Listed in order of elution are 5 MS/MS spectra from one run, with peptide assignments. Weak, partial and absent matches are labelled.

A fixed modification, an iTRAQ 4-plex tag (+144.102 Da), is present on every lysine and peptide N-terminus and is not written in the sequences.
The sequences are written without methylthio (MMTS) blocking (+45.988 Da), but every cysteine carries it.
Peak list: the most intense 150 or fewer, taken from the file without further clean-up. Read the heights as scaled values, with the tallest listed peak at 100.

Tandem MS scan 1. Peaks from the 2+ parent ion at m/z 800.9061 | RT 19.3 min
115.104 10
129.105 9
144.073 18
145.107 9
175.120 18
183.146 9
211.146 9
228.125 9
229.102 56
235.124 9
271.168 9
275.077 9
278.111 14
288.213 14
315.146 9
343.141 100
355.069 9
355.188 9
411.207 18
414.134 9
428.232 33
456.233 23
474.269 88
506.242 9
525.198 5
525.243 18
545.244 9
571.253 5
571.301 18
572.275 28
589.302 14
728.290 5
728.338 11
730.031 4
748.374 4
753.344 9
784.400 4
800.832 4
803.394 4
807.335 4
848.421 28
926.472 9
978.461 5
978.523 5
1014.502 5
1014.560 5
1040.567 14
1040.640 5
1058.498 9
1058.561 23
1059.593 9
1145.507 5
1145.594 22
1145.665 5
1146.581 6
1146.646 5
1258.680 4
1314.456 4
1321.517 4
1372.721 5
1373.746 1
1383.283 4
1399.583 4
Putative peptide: unidentified
Measured neutral mass: 1599.798 Da

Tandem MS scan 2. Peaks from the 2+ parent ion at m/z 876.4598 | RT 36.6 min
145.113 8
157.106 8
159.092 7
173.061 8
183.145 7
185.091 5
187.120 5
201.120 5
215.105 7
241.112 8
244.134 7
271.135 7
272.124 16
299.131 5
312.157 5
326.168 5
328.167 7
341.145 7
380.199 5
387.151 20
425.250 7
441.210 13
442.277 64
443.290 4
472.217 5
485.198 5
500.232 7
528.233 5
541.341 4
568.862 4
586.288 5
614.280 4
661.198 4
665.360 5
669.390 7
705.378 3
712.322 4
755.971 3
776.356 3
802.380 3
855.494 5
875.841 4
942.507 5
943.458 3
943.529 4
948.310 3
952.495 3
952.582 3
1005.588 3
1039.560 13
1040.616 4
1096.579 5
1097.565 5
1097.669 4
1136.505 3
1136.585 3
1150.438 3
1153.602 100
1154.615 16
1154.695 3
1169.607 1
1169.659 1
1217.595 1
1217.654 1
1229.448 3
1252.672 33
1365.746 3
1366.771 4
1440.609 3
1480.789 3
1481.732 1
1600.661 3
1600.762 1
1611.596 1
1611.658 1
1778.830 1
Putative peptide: no reliable match
Measured neutral mass: 1750.905 Da

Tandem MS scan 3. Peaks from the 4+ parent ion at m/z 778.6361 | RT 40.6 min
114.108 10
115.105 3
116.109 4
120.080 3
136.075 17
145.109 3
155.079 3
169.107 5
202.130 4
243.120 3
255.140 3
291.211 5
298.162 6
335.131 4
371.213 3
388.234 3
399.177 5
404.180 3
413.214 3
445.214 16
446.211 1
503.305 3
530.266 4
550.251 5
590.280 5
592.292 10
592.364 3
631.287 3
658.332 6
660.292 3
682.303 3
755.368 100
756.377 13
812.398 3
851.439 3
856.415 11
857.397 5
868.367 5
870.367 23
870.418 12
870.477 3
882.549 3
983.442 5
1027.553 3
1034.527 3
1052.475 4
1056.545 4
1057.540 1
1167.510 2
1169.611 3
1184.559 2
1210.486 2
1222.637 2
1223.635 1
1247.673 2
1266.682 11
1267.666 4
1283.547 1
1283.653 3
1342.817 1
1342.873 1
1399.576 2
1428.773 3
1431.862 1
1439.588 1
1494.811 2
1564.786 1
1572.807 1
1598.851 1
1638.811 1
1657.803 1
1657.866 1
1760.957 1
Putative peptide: GQDFYDISNVDGYNLPLSITPQGGSGPR, fairly confident, 90%
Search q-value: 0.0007; Species: Corchorus olitorius; Measured neutral mass: 3110.515 Da
Interpreted peaks: tag reporter 114.11 | tag reporter 115.11 | tag reporter 116.11 | immonium F 120.08 | immonium Y 136.08 | intact tag 145.11 | internal-GP 155.08 | b1 202.13 | y2-NH3 255.14 | internal-GYN 335.13 | b3 445.21 | y6 530.27 | b4 592.29 | y7 658.33 | y8 755.37 | y8 iso1 756.38 | y9 856.42 | b6 870.37 | b7 983.44 | b8-H2O 1052.48 | y11 1056.55 | y11 iso1 1057.54 | b9-NH3 1167.51 | y12 1169.61 | y13 1266.68

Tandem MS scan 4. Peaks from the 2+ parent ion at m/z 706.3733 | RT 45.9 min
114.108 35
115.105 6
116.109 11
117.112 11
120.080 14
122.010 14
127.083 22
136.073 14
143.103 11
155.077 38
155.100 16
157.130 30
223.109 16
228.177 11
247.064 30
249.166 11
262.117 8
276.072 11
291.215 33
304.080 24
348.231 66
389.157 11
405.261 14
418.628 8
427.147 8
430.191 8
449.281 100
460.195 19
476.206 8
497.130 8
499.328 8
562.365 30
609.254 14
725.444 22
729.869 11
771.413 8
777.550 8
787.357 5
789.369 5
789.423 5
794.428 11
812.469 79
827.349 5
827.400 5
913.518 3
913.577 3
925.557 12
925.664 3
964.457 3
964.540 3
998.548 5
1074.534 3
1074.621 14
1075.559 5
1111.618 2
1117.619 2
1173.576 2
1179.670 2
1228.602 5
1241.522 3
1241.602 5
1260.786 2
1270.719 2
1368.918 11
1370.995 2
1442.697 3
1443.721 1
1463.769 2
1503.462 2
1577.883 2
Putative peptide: no peptide assigned
Measured neutral mass: 1410.732 Da

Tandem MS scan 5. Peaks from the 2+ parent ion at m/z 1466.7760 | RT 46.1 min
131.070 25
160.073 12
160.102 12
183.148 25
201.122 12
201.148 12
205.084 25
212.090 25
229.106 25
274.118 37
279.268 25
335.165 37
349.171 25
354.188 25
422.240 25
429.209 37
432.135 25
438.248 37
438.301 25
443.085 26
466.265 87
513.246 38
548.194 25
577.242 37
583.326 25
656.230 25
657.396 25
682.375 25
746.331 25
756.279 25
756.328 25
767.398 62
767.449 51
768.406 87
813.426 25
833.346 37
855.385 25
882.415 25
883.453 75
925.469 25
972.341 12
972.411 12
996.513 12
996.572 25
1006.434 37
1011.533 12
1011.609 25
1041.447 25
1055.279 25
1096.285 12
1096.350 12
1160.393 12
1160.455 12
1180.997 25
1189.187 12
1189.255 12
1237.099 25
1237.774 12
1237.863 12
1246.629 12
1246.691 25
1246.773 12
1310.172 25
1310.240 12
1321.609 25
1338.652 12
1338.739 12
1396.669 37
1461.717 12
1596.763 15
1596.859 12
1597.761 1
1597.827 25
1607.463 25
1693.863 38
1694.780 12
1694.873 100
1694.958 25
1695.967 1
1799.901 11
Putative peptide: no reliable match
Measured neutral mass: 2931.537 Da

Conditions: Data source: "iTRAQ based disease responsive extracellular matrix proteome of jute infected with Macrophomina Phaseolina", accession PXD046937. Sampled organism(s): Corchorus olitorius. The study asks how the extracellular matrix (cell wall) proteome of jute seedlings changes over time after infection with the stem rot fungus Macrophomina phaseolina. An uninfected control and samples taken at 24, 48 and 96 hours post infection were labelled with iTRAQ 4-plex, pooled, split by SCX into eight fractions and analysed by LC-MS/MS, with four biological replicates described. The sample: run type: fraction series; material: seedling extracellular matrix; extract: CaCl2-extracted cell wall proteins; itraq mix: uninfected control (114), Macrophomina phaseolina infected 24 h (115), 48 h (116), 96 h (117); fraction: SCX fraction 2. Protease for the digest: trypsin. The instrument was TripleTOF 6600.